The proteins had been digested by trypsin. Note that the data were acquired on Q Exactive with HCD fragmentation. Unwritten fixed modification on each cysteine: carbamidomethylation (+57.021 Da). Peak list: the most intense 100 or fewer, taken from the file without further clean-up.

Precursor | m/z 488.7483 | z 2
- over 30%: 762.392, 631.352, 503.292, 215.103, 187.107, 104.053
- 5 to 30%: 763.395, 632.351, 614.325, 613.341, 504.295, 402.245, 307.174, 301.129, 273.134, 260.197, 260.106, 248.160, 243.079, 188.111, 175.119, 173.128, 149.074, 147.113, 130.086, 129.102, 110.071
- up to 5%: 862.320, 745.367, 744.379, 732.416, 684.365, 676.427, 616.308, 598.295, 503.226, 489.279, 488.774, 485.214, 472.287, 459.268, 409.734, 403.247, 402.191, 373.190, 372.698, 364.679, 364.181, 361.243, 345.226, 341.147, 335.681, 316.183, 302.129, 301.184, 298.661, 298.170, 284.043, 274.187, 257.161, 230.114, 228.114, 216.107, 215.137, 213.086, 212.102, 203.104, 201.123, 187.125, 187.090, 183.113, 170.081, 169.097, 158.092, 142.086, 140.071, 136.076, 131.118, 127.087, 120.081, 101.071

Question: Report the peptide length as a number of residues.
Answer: Number of residues: 9.

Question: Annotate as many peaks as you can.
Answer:
ion	m/z
a2	187.107
y5	503.292
y7	762.392
immonium M	104.053
y6	631.352
b2	215.103
y4	402.245
y1	175.119
y6-17	614.325
internal MQ	260.106
y7 isotope	763.395
y6-18^2	307.174
y6 isotope	632.351
y6-18	613.341
y5 isotope	504.295
a2 isotope	188.111
internal QT	230.114
y2-17	257.161
y1-17	158.092
y2	274.187
y7-17	745.367
y4 isotope	403.247
y7-17^2	373.190
y7-18	744.379
immonium Q	101.071
y7-18^2	372.698
y6^2	316.183
y3	345.226
internal QT-18	212.102
b2 isotope	216.107

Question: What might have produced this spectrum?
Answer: DVMQTGAVR (near certain)
Probably co-isolated: HYTTLLTK, charge 2, m/z 488.78; its peaks: y1 147.113, y2 248.160, b2 301.129, y3 361.243, b4 503.226, b5 616.308, y6 676.427